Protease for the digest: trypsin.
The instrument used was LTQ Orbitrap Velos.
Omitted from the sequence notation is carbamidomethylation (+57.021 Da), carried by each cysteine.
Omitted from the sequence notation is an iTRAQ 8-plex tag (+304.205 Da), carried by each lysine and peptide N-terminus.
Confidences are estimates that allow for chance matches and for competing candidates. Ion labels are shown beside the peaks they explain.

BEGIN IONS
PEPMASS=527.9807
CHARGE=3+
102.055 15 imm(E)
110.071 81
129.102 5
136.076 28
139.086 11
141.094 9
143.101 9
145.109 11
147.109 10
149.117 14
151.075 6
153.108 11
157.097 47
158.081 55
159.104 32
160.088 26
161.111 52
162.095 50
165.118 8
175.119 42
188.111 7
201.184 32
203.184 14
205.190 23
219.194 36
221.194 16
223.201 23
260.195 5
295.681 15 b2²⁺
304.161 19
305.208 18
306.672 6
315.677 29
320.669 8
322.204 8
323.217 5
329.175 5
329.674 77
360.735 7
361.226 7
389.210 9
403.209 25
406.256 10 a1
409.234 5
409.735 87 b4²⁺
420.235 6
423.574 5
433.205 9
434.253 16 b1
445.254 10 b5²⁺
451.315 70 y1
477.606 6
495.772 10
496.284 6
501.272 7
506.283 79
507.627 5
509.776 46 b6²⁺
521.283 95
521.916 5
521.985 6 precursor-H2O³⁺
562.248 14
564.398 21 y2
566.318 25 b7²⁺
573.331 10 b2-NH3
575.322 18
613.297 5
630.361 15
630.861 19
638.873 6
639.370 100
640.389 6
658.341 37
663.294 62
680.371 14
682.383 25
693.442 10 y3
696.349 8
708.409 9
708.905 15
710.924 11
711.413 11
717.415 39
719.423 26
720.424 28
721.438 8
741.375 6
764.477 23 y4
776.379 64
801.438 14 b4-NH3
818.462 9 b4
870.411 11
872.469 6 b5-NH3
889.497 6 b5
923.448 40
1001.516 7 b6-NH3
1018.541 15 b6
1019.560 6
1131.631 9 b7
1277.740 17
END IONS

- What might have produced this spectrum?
  ERLDAELK (95%)

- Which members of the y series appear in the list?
  y1, y2, y3 and y4.